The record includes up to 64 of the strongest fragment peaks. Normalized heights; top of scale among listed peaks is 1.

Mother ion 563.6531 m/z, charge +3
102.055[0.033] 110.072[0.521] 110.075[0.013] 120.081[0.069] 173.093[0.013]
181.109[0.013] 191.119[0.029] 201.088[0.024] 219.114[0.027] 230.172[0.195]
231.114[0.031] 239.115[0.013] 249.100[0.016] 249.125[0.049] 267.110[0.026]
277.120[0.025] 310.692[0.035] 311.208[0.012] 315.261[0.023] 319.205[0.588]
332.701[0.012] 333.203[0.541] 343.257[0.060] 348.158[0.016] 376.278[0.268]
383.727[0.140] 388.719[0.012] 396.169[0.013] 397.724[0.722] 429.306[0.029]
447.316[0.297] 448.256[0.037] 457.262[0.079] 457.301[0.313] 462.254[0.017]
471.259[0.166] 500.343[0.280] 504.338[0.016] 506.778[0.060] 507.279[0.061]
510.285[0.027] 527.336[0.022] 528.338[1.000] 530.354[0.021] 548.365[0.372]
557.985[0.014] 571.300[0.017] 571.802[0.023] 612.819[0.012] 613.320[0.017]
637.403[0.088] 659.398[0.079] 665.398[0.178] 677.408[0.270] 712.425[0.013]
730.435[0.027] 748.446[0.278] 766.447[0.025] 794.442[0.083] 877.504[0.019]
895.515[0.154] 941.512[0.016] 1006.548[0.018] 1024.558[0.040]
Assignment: [+229.1629]-LNAHEFAETAK[+229.1629] - 99%
Calculated monoisotopic mass: 1687.9299 Da; Bond coverage: 10 of 10; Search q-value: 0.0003; From protein: DNA mismatch repair protein MutL (mutL, B8FWE6); Protein positions: 418-428; Organism: Desulfitobacterium hafniense; Neutral mass: 1687.937 Da; Residues the ladder does not order: none
Peaks accounted for: 376.28 -> y1, 447.32 -> y2, 548.37 -> y3, 677.41 -> y4, 748.45 -> y5, 895.52 -> y6, 1024.56 -> y7, 343.26 -> b1, 457.30 -> b2, 528.34 -> b3, 665.40 -> b4, 333.20 -> b4^2+, 794.44 -> b5, 397.72 -> b5^2+, 941.51 -> b6, 471.26 -> b6^2+, 506.78 -> b7^2+, 571.30 -> b8^2+, 530.35 -> y3-18, 659.40 -> y4-18, 730.44 -> y5-18, 877.50 -> y6-18, 1006.55 -> y7-18, 388.72 -> b5-18^2+, 462.25 -> b6-18^2+, 612.82 -> b9-18^2+, 315.26 -> a1, 429.31 -> a2, 500.34 -> a3, 637.40 -> a4, 766.45 -> a5, 173.09 -> int TA, 191.12 -> int FA-28, 201.09 -> int AE, 219.11 -> int FA, 239.12 -> int HE-28, 249.10 -> int HE-18, 249.13 -> int EF-28, 267.11 -> int HE, 277.12 -> int EF, 348.16 -> int EFA, 102.06 -> immonium E, 110.07 -> immonium H, 120.08 -> immonium F, 230.17 -> cleaved tag, 507.28 -> b7^2+ iso1, 571.80 -> b8^2+ iso1, 613.32 -> b9-18^2+ iso1

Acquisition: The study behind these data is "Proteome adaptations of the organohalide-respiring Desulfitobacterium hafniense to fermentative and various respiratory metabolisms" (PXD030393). The sample under study is from Desulfitobacterium hafniense DCB-2. The sample: strain: DCB-2; material: cells; extract: OFF-Gel peptide fraction; fraction: 05. Protein digestion was performed with trypsin. Acquisition details: instrument Orbitrap Fusion Lumos, fragmentation HCD.